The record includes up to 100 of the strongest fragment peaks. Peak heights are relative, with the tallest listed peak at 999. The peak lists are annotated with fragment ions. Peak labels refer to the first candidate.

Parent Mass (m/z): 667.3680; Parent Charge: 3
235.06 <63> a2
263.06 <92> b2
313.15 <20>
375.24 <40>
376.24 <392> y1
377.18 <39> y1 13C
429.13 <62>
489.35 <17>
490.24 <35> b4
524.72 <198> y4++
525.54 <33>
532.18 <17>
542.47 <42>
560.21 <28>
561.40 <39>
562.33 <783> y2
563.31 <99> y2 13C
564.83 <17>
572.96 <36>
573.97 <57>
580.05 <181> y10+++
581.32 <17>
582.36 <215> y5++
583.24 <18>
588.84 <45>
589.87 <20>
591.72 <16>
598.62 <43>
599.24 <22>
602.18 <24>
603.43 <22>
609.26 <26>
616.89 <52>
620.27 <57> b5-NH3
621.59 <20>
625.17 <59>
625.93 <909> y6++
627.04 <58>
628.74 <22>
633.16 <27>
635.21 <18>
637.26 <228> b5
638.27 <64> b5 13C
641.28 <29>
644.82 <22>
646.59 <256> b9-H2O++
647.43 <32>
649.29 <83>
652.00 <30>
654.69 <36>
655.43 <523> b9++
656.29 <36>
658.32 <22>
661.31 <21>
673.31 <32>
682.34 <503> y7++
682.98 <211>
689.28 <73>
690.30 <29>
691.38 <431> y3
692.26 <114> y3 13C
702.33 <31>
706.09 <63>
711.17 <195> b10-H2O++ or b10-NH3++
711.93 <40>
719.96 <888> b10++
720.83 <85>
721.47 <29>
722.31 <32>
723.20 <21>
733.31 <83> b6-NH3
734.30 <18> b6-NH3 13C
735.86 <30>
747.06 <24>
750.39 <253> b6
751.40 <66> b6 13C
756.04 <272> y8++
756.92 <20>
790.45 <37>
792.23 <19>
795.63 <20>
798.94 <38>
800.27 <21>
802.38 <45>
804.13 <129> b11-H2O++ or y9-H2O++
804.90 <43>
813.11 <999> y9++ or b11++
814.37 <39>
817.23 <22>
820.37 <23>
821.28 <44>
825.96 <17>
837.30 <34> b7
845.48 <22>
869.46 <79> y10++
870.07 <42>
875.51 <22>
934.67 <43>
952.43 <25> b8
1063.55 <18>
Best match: DFINFISDK(tmt)EWK(tmt) 99%
Mods: a TMT 6/10/11-plex tag on K9 and a TMT 6/10/11-plex tag on K12
Elemental formula: C89[13C]8H144N18[15N]2O25
Backbone bonds with an ion: 9 of 11
Precursor neutral mass: 1999.082 Da

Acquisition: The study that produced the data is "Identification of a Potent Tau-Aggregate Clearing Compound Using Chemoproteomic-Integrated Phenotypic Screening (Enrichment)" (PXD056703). Sample origin: Homo sapiens. Sample conditions: strain: SH-SY5Y; material: cell lysate; extract: streptavidin enrichment of probe-labelled proteins. The sample was digested using trypsin. Instrument: Orbitrap Fusion Lumos (fragmentation by CID). Fragment masses are of low resolution, good to about 0.5 m/z.